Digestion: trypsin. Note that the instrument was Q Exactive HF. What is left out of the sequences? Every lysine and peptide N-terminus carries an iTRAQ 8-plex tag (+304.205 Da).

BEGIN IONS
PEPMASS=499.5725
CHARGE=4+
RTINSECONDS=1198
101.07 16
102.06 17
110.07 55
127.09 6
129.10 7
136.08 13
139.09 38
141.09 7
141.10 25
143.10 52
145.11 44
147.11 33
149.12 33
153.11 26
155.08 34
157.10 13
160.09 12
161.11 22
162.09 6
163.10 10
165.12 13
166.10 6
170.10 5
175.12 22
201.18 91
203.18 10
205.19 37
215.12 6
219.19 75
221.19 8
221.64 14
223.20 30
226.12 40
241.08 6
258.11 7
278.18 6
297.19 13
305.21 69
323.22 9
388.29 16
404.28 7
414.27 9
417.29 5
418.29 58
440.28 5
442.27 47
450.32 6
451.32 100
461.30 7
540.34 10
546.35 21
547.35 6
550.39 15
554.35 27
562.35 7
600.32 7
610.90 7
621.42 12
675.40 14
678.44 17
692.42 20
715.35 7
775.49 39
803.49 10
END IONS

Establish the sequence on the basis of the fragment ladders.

The precursor appears at m/z 499.5725 with charge 4+; its neutral mass is 1994.261 Da.

In the y series, reading runs from the C-terminus and begins at water plus a proton (19.018):
y1 451.32: +432.30 = K(+304.21)
y2 550.39: +99.07 = V
y3 621.42: +71.03 = A
y4 678.44: +57.02 = G
y5 775.49: +97.05 = P
MH+ minus the last y ion: 1219.78 = a gap that this step does not resolve

The b ions, taken from the N-terminus, build up from a proton (1.007):
b1 418.29: +417.28 = L/I with the terminal +304.21
b2 546.35: +128.06 = Q
b3 675.40: +129.05 = E

b 675.40 plus y 775.49 differs from the neutral mass plus two protons by 545.39 = a gap that could be K(+304.21) + L/I

Partial sequence: LQE<545.39>PGAVK. Each L may be isoleucine.

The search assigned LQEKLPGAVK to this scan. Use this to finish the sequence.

The gap of 545.39 is K(+304.21)L, calculated 545.384.
The peptide's calculated mass is 1994.266 Da.

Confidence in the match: 0.99
Matched peaks: 451.32 y1 | 550.39 y2 | 621.42 y3 | 678.44 y4 | 775.49 y5 | 418.29 b1 | 546.35 b2 | 675.40 b3 | 554.35 b4^2+ | 610.90 b5^2+ | 226.12 internal PGA | 803.49 internal QEKL | 101.07 Imm-Q | 102.06 Imm-E | 305.21 whole tag